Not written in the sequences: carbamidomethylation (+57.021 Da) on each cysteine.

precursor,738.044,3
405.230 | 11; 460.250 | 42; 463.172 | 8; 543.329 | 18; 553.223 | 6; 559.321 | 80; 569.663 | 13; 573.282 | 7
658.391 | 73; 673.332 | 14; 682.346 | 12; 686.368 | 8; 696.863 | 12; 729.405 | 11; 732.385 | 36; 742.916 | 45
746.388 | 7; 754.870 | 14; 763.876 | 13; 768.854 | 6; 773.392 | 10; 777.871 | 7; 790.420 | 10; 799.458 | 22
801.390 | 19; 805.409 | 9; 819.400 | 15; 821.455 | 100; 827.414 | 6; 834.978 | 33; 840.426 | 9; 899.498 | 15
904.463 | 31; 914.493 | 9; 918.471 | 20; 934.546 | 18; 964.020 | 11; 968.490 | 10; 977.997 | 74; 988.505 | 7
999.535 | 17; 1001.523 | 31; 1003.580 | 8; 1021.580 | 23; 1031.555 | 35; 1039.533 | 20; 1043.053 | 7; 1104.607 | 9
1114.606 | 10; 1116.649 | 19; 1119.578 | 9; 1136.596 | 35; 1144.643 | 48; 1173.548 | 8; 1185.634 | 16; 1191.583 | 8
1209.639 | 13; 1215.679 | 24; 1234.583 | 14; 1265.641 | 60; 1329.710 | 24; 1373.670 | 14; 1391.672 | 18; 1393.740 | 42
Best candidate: EKFGEEVKEDSLYVVAVDR (0.99)
PTMs: none
Molecular formula: C98H154N24O34
Bonds covered: 11 of 18
Source protein: Glutamyl-tRNA reductase-binding protein, chloroplastic (GLUTRBP, Q9LU39)
Protein positions: 155-173
Fragment ions: y(4) (460.250), y(5) (559.321), y(6) (658.391), y(7) (821.455), y(8) (934.546), y(9) (1021.580), y(10) (1136.596), y(11) (1265.641), y(12) (1393.740), y(16)²⁺ (904.463), y(17)²⁺ (977.997), b(7) (819.400), b(12) (1391.672), b(13)²⁺ (777.871), b(14)²⁺ (827.414), y(10)-NH3 (1119.578), b(7)-H2O (801.390), b(10)-H2O (1173.548), b(12)-H2O (1373.670), b(13)-H2O²⁺ (768.854)
Probably co-isolated: IRDLYEQLIANK (2+), giving b(7) (918.471), b(8) (1031.555), b(9) (1144.643), b(10) (1215.679)

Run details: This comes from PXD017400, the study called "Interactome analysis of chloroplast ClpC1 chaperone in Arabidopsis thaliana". Derived from Arabidopsis thaliana. The sample: material: rosette leaf, StrepTactin affinity eluate. Digest: trypsin. Spectra were acquired on Q Exactive.